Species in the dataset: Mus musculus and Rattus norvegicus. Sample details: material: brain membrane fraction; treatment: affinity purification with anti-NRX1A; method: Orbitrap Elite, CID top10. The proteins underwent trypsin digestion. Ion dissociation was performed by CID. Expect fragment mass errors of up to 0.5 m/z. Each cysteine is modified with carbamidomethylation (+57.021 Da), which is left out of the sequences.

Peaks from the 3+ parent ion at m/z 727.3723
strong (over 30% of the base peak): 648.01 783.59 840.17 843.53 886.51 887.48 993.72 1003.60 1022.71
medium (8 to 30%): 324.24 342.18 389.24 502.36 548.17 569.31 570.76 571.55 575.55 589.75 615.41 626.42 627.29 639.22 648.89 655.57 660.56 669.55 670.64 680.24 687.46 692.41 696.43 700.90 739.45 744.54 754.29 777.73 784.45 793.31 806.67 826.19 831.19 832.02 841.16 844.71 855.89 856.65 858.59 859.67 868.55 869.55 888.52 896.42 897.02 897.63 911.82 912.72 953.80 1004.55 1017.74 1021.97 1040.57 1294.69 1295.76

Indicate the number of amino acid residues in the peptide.
19 residues.

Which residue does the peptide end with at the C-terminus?
K (lysine).

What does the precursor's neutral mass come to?
2179.095 Da, the result of (m/z minus 1.00728) times 3.

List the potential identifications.
HGFQVGLFPGHCVELINQK
Match probability: 0.99
Other possibilities: none found

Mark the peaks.
b3-H2O 324.24
b3 342.18
y3 389.24
y4 502.36
b5 569.31
y9^2 570.76
y5 615.41
b6 626.42
y11^2 648.01
b12^2 669.55
b7 739.45
y6 744.54
b14^2 783.59
y14^2 806.67
b15^2 840.17
y7 843.53
y7 iso1 844.71
b8 886.51
b8 iso1 887.48
b16^2 896.42
b17^2 953.80
y17^2 993.72
y8 1003.60
y8 iso1 1004.55
b18^2 1017.74
b10 1040.57
y11 1294.69
y11 iso1 1295.76